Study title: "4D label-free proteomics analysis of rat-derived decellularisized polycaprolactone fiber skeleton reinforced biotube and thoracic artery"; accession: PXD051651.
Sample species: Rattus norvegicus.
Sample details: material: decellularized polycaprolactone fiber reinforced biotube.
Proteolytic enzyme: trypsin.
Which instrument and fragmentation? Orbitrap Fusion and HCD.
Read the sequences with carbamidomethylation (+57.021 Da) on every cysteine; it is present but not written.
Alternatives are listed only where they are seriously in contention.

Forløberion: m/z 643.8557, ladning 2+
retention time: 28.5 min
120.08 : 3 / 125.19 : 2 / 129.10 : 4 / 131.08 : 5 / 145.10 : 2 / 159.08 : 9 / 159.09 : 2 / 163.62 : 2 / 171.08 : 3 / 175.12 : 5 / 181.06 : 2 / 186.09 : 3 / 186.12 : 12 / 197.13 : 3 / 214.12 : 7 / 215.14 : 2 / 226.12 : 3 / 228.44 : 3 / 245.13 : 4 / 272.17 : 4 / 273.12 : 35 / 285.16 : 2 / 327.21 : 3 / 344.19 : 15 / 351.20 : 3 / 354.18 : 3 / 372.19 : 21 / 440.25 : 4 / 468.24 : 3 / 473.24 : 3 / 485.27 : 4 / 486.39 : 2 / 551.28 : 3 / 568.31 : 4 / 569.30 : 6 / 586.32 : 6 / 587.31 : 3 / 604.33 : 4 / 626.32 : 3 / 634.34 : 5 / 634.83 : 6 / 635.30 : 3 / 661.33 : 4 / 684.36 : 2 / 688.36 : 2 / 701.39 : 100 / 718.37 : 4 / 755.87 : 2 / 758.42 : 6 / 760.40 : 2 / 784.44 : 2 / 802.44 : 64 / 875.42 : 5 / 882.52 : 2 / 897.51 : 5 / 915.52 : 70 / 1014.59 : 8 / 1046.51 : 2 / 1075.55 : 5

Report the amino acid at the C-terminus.
Arginine, R.

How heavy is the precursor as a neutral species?
A neutral mass of 1285.697 Da follows from (m/z − 1.00728) × 2.

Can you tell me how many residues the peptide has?
13 residues.

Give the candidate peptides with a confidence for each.
1. SANVLTPGATVTR [confident, 99%]

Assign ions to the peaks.
* 175.12 = y1+
* 604.33 = y6+
* 701.39 = y7+
* 351.20 = y7++
* 802.44 = y8+
* 915.52 = y9+
* 1014.59 = y10+
* 159.08 = b2+
* 273.12 = b3+
* 372.19 = b4+
* 485.27 = b5+
* 586.32 = b6+
* 587.31 = y6-NH3+
* 784.44 = y8-H2O+
* 897.51 = y9-H2O+
* 354.18 = b4-H2O+
* 468.24 = b5-NH3+
* 568.31 = b6-H2O+
* 569.30 = b6-NH3+
* 131.08 = a2+
* 245.13 = a3+
* 344.19 = a4+
* 186.09 = AN internal
* 186.12 = NV-CO internal
* 197.13 = LT-H2O internal
* 214.12 = NV internal
* 215.14 = LT internal
* 226.12 = PGA internal

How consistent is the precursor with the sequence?
Theoretical m/z = 643.8568, thus error = -1.7 ppm.

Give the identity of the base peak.
m/z 701.39 represents y7+, namely the last 7 residues (PGATVTR), charge 1+.